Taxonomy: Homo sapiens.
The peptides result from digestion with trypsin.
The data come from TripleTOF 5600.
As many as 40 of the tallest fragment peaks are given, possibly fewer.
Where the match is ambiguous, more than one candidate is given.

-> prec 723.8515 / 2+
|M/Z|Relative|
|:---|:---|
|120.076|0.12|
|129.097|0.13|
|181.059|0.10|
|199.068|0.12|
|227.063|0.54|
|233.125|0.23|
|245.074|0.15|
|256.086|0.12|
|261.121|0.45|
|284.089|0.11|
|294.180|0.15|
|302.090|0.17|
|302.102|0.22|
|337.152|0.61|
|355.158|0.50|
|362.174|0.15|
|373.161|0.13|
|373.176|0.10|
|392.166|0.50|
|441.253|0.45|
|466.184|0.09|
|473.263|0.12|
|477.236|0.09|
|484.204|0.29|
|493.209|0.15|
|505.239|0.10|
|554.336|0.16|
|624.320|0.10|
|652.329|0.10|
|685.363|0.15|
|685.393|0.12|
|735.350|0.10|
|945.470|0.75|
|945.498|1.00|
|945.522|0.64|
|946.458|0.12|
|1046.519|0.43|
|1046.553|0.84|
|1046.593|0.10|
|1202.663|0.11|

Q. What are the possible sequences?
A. EDGVTPYMIFFK - secure

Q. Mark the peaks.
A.
mz,ion
227.063,b2-H2O
245.074,b2
284.089,b3-H2O
294.180,y2
302.102,b3
362.174,internal TPY
373.176,internal DGVT
392.166,internal PYM
441.253,y3
484.204,b5-H2O
554.336,y4
685.363,y5
945.498,y7
1046.553,y8